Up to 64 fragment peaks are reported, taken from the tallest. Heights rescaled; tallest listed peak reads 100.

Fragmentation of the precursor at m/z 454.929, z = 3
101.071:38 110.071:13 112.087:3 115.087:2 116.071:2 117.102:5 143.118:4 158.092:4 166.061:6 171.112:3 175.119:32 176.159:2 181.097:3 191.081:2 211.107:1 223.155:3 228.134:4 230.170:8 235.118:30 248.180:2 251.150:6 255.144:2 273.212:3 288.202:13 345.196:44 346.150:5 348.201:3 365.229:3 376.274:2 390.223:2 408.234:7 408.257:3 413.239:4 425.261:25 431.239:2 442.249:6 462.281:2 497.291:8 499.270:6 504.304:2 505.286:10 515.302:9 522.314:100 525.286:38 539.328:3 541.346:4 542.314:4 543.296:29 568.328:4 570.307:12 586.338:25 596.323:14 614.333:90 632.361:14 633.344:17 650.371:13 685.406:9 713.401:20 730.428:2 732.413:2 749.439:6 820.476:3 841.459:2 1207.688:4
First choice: (tmt)-DPTAVQPHLR, high
Mods: a TMT 6/10/11-plex tag on the N-terminus | Molecular formula: C57[13C]4H100N17[15N]O17 | Monoisotopic mass: 1361.7618 Da | Bond coverage: 9 of 9 | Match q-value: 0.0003 | Protein: Dynein heavy chain 1, axonemal (NEMVEDRAFT_v1g60046, A7S0X9) | Organism: Nematostella vectensis | Order not shown by the fragments: none
Fragment matches:
Imm-Q 101.071
Imm-H 110.071
Imm-R-NH3 112.087
internal-AV-CO 143.118
y1-NH3 158.092
internal-AV 171.112
y1 175.119
internal-HL-CO 223.155
internal-VQ 228.134
cleaved tag 230.170
internal-PH 235.118
internal-HL 251.150
y2 288.202
b1 345.196
internal-PHL 348.201
y3-NH3 408.234
y3 425.261
b2 442.249
y4-H2O 504.304
y4-NH3 505.286
a3 515.302
y4 522.314
b3-H2O 525.286
b3 543.296
a4 586.338
b4-H2O 596.323
b4 614.333
y5-NH3 633.344
y5 650.371
a5 685.406
b5 713.401
y6-NH3 732.413
y6 749.439
y7 820.476
b6 841.459

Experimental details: The sample was obtained from Nematostella vectensis. Conditions of this sample: material: decellularized mesoglea (extracellular matrix). Protein digestion was performed with trypsin. These spectra were measured on Q Exactive.